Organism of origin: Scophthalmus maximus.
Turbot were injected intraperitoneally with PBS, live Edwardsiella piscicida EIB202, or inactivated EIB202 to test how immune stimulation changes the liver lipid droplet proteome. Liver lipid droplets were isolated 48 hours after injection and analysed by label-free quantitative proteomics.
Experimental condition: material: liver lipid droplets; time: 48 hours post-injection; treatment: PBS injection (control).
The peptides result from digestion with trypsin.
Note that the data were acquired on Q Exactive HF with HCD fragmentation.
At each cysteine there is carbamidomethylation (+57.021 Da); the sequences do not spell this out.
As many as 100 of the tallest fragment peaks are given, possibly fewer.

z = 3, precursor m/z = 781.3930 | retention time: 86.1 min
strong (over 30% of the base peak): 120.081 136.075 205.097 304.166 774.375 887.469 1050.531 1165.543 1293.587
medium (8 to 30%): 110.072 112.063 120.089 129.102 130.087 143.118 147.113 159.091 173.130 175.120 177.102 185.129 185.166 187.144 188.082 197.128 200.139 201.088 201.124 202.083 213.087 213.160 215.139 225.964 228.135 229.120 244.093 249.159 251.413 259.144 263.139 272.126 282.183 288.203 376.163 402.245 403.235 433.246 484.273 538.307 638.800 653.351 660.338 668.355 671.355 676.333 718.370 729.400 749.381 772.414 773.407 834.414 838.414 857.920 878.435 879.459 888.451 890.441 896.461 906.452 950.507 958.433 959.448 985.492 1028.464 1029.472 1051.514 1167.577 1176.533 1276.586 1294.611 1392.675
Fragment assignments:
m/z 175.120: y(1)
m/z 288.203: y(2)
m/z 660.338: y(5)
m/z 774.375: y(6)
m/z 887.469: y(7)
m/z 1050.531: y(8)
m/z 1165.543: y(9)
m/z 1293.587: y(10)
m/z 1392.675: y(11)
m/z 205.097: b(2)
m/z 304.166: b(3)
m/z 403.235: b(4)
m/z 879.459: b(8)
m/z 950.507: b(9)
m/z 1276.586: y(10)-NH3
m/z 638.800: y(10)-NH3++
m/z 177.102: a(2)
m/z 185.129: IA internal
m/z 200.139: VQ-CO internal
m/z 201.088: AE internal
m/z 228.135: VQ internal
m/z 244.093: QD internal
m/z 263.139: VY internal
m/z 272.126: AEA internal
m/z 120.081: imm(F)
m/z 136.075: imm(Y)
First choice: GFVVYIAEAVQDYINNEEIR (very high)
Elemental formula: C106H160N26O34; Calculated mass: 2341.1590 Da; Mass error: -0.8 ppm; Share of listed intensity explained: 52%; Observed mass: 2341.157 Da